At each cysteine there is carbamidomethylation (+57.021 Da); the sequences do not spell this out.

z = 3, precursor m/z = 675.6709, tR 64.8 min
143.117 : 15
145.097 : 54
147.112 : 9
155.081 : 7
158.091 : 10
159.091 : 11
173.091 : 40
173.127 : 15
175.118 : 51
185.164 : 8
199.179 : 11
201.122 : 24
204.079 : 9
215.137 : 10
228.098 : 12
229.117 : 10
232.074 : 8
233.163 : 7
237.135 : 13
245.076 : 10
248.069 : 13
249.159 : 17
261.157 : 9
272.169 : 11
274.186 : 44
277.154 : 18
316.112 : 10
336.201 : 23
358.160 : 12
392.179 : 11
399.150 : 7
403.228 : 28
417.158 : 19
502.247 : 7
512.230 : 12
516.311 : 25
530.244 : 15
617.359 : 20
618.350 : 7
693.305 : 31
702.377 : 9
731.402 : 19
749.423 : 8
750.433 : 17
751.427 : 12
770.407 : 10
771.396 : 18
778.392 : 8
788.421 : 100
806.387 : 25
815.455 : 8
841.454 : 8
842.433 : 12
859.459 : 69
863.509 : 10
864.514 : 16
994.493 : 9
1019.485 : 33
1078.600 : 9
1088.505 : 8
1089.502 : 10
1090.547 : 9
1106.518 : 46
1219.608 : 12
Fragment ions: a2 = 145.097, b2-H2O = 155.081, y1-NH3 = 158.091, b2 = 173.091, internal-LS-CO = 173.127, y1 = 175.118, internal-LS = 201.122, internal-CA-CO = 204.079, internal-TI = 215.137, internal-DL = 229.117, internal-CA = 232.074, internal-ED = 245.076, internal-SC = 248.069, internal-LY-CO = 249.159, y2 = 274.186, internal-LY = 277.154, internal-AED = 316.112, internal-EDL = 358.160, internal-DLY = 392.179, b4-H2O = 399.150, y3 = 403.228, b4 = 417.158, a5 = 502.247, b5-H2O = 512.230, y4 = 516.311, b5 = 530.244, y5 = 617.359, b6 = 693.305, y6 = 731.402, y7-H2O = 770.407, y7-NH3 = 771.396, a7 = 778.392, y7 = 788.421, b7 = 806.387, y8-H2O = 841.454, y8-NH3 = 842.433, y8 = 859.459, y9 = 1019.485, y10-H2O = 1088.505, y10-NH3 = 1089.502, y10 = 1106.518, y11 = 1219.608
Shortlist: {"TAEDLYLLSCAGNTIEVR": "high, 99%"}
Theoretical neutral mass: 2023.9885 Da; Precursor error: +1.2 ppm; Matched intensity: 79%; Bonds covered: 15 of 17; Protein's organism: Phaeodactylum tricornutum; Measured neutral mass: 2023.991 Da

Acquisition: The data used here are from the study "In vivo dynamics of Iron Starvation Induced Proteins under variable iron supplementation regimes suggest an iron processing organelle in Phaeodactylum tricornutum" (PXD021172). Source species: Phaeodactylum tricornutum. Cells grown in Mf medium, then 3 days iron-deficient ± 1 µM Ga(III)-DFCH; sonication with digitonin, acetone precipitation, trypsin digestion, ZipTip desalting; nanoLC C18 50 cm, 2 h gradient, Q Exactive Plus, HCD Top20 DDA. Recorded for this sample: material: cells. Protein cleavage by trypsin. What were the spectra measured on? Q Exactive Plus.